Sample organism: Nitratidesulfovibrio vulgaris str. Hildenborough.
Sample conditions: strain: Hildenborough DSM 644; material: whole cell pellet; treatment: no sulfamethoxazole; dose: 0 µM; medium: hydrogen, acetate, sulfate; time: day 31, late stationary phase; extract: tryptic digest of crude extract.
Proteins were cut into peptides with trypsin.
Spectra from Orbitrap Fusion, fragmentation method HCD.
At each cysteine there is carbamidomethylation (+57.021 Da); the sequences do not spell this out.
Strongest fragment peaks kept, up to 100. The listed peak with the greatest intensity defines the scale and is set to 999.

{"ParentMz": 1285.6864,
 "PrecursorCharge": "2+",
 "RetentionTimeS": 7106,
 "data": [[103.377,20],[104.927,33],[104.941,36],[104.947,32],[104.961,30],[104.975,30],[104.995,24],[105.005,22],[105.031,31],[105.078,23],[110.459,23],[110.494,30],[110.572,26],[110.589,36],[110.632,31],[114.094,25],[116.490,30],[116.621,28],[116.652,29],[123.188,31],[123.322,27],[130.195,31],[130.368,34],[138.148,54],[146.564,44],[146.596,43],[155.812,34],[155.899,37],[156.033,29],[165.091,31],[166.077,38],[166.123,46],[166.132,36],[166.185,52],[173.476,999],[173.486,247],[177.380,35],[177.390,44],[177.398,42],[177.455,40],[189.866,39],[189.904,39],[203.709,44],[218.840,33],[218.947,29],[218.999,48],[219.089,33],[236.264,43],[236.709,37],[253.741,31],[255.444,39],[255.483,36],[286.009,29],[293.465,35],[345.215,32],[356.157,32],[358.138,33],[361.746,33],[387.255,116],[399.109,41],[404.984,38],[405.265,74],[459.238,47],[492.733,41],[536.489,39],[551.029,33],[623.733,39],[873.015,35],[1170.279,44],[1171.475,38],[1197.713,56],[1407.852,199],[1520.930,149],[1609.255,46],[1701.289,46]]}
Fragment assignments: {"1407.852": "y_13", "1520.930": "y_14", "1197.713": "y_11", "345.215": "y_3"}
Shortlist:
  EMSSESNATILPIPLDLLSTLTPK | 0.60
Neutral mass: 2569.358 Da